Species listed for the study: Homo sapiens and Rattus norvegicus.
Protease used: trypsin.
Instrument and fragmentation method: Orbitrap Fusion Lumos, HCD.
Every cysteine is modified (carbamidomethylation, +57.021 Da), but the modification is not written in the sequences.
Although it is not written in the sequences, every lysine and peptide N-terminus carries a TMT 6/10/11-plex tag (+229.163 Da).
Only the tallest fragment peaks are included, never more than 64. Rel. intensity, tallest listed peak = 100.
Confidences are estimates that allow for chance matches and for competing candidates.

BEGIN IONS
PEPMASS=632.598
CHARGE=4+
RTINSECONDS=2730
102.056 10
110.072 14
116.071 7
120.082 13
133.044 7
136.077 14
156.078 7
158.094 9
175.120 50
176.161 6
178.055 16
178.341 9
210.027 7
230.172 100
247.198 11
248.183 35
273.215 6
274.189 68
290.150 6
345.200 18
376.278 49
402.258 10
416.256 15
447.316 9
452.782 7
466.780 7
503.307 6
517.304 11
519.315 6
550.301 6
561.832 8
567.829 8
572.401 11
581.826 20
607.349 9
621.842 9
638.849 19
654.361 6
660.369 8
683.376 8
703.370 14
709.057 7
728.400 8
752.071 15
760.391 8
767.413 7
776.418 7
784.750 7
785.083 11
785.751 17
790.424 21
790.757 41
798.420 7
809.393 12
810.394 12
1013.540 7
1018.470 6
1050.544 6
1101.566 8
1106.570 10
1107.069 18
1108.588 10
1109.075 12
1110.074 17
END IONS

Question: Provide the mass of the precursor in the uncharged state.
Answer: Using (m/z − 1.00728) × 4, the mass is 2526.363 Da.

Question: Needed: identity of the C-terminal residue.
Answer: Arginine (R).

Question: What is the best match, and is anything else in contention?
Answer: DKETTENENTKFEVR [near certain]

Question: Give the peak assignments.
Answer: y1 at 175.120; y2 at 274.189; y4 at 550.301; y7²⁺ at 561.832; y9²⁺ at 683.376; y11²⁺ at 798.420; y14³⁺ at 728.400; b1 at 345.200; b3²⁺ at 416.256; b4²⁺ at 466.780; b5²⁺ at 517.304; b6²⁺ at 581.826; b7²⁺ at 638.849; b8²⁺ at 703.370; b9²⁺ at 760.391; b12³⁺ at 709.057; b13³⁺ at 752.071; y1-NH3 at 158.094; E immonium at 102.056; F immonium at 120.082; tag ion at 230.172

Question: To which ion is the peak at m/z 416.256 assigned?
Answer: Assignment for m/z 416.256: b3²⁺, i.e. the first 3 residues (DKE), charge 2+.

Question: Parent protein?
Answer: Secretogranin-1 (CHGB, P05060, Homo sapiens), residues 70 to 84.